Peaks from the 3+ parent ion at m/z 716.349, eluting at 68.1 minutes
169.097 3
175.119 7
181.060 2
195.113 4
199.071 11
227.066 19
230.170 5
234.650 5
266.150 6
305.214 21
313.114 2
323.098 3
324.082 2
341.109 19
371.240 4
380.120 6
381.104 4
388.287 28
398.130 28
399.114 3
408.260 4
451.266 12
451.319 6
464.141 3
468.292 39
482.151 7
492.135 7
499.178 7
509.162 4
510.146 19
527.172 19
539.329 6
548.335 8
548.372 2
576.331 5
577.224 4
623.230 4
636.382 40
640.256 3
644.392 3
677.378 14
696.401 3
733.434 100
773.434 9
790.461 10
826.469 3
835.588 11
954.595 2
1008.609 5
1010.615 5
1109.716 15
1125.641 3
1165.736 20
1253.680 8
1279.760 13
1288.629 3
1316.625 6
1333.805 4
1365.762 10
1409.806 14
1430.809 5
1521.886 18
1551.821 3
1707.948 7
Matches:
  (+42.01)-S(+79.97)DNGELEDK(+304.21)PPAPPVR | almost certain, 99%
Modifications: acetylation on the N-terminus, phosphorylation on S1 and a TMTpro tag on K9
Elemental formula: C83[13C]7H145N22[15N]2O34P
Calculated monoisotopic mass: 2146.0268 Da
Intensity explained: 61%
Cleavages seen: 9 of 15
Protein match: Serine/threonine-protein kinase PAK 2 (Pak2, Q8CIN4)
Location: 2-17
Taxon: Mus musculus
Precursor neutral mass: 2146.025 Da
Explained peaks:
169.097 3 int(PA)
175.119 7 y1
181.060 2 ?
195.113 4 int(PP)
199.071 11 ?
227.066 19 b2-H3PO4
230.170 5 ?
234.650 5 y4++
266.150 6 int(PPA)
305.214 21 whole tag
313.114 2 ?
323.098 3 ?
324.082 2 ?
341.109 19 b3-H3PO4
371.240 4 y3
380.120 6 ?
381.104 4 ?
388.287 28 ?
398.130 28 b4-H3PO4
399.114 3 ?
408.260 4 ?
451.266 12 y4-NH3
451.319 6 ?
464.141 3 ?
468.292 39 y4
482.151 7 ?
492.135 7 ?
499.178 7 ?
509.162 4 ?
510.146 19 ?
527.172 19 b5-H3PO4
539.329 6 y5
548.335 8 int(DK(+304.21))
548.372 2 ?
576.331 5 ?
577.224 4 ?
623.230 4 ?
636.382 40 y6
640.256 3 b6-H3PO4
644.392 3 ?
677.378 14 int(EDK(+304.21))
696.401 3 y10-H2O++
733.434 100 y7
773.434 9 ?
790.461 10 int(LEDK(+304.21))
826.469 3 y12++
835.588 11 ?
954.595 2 ?
1008.609 5 ?
1010.615 5 ?
1109.716 15 ?
1125.641 3 ?
1165.736 20 y8
1253.680 8 ?
1279.760 13 ?
1288.629 3 ?
1316.625 6 b9-H3PO4
1333.805 4 ?
1365.762 10 ?
1409.806 14 y10
1430.809 5 ?
1521.886 18 ?
1551.821 3 ?
1707.948 7 ?

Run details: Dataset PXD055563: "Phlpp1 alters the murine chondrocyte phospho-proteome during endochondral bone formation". Sample: Mus musculus. Sample details: material: chondrocytes; extract: phosphopeptide enriched (Fe-NTA); fraction: 04. The peptides come from proteins digested with trypsin. The data come from Orbitrap Fusion Lumos.